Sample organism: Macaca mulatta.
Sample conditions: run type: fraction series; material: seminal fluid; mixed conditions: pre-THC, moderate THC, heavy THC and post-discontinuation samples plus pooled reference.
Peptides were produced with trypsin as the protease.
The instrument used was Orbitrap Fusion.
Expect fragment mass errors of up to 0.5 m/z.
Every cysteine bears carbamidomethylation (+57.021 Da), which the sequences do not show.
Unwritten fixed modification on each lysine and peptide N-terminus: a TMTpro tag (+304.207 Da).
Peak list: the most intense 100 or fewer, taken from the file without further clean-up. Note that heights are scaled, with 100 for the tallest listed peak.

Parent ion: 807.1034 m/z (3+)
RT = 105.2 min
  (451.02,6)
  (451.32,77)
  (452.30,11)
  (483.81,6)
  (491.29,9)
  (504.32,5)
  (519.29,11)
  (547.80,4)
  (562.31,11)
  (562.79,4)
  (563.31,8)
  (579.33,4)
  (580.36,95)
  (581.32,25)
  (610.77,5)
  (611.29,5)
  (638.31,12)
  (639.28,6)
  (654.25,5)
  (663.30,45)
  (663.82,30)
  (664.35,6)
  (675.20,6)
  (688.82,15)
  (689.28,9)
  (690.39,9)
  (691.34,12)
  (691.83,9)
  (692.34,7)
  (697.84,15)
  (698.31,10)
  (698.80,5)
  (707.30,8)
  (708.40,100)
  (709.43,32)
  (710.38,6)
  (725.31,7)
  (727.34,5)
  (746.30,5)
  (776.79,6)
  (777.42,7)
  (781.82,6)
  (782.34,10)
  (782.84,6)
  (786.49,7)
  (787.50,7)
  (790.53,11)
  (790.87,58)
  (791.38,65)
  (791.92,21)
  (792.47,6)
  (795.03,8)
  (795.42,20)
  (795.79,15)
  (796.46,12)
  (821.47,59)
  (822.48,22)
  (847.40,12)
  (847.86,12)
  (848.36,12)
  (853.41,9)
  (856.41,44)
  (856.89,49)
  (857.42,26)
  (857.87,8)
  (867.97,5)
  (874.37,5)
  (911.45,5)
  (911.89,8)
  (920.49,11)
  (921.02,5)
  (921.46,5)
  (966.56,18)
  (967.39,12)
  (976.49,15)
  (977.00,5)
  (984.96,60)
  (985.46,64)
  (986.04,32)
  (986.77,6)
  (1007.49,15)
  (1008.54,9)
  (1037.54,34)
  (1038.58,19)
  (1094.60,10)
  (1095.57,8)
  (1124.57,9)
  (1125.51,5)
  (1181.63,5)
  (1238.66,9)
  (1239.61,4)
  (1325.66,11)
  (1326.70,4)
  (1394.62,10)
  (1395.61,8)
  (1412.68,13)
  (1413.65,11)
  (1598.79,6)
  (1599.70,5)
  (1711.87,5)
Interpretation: WFSAGLASNSSWLQEK, secure
Calculated monoisotopic mass: 2418.2829 Da | Precursor error: +2.3 ppm | Intensity explained: 62% | Bond coverage: 14 of 15 | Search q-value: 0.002 | Measured neutral mass: 2418.288 Da | Stretches of unproven order: A4-G5
What each peak is: y1 451.32, y1 M+1 452.30, b1 491.29, y5^2+ 504.32, b7^2+ 519.29, y6^2+ 547.80, y2-H2O 562.31, b8^2+ 562.79, y2 580.36, y2 M+1 581.32, b9-H2O^2+ 610.77, b2 638.31, b2 M+1 639.28, b10^2+ 663.30, y3-H2O 690.39, y3-NH3 691.34, y9^2+ 691.83, b11-H2O^2+ 697.84, b11^2+ or b3-H2O 707.30, y3 708.40, y3 M+1 709.43, b3 725.31, y10^2+ 727.34, b12-H2O^2+ 790.87, y4 821.47, y4 M+1 822.48, b5 853.41, b13^2+ 856.89, b14-H2O^2+ 911.45, b14^2+ 920.49, b6 966.56, b6 M+1 967.39, b15^2+ 985.46, y5 1007.49, y5 M+1 1008.54, b7 1037.54, b7 M+1 1038.58, y6 1094.60, y6 M+1 1095.57, b8 1124.57, b8 M+1 1125.51, y7 1181.63, b9 1238.66, b9 M+1 1239.61, b10 1325.66, b10 M+1 1326.70, b11 1412.68, b11 M+1 1413.65, b12 1598.79, b12 M+1 1599.70, b13 1711.87